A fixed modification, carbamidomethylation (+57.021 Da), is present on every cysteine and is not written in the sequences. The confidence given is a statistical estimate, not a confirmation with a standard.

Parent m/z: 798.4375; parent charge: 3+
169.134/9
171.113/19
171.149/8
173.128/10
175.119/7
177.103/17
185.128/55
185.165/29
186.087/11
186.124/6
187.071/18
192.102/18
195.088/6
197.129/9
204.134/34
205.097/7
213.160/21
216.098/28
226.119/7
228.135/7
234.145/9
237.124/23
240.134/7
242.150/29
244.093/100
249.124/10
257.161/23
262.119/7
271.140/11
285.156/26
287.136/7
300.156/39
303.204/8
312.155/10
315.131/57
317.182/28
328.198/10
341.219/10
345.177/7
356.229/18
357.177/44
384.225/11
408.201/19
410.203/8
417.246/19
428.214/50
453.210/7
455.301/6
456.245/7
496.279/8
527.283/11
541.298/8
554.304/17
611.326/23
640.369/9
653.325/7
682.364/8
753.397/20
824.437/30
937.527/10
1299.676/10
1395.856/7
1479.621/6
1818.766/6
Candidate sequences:
1. IADQLVVGGGIANTFIAAAGHNVGK [99%]
PTMs: none; Theoretical neutral mass: 2392.2863 Da; Explained intensity: 51%; Bonds covered: 15 of 24; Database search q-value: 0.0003; Species: Vibrio anguillarum; Precursor neutral mass: 2392.291 Da; Residues whose order the peaks leave open: I1-A2, V7-A12, N13-F15, G24-K25
Assigned peaks:
185.128  b2
186.124  y2-H2O
204.134  y2
228.135  internal-GGI
242.150  internal-GIA
271.140  internal-NVG
285.156  internal-GGGI
287.136  internal-ANT
300.156  b3
303.204  y3
315.131  internal-ADQ
341.219  internal-QLV
357.177  internal-DQL
408.201  internal-GHNV
410.203  b4-H2O
417.246  y4
428.214  b4
456.245  internal-DQLV
541.298  b5
554.304  y5
611.326  y6
640.369  b6
682.364  y7
753.397  y8
824.437  y9
937.527  y10
1299.676  y13

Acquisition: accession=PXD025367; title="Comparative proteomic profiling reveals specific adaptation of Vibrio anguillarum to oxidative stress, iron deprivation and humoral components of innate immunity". Source organism: Vibrio anguillarum. Protein cleavage by trypsin. The instrument was Q Exactive, and the fragmentation method was HCD.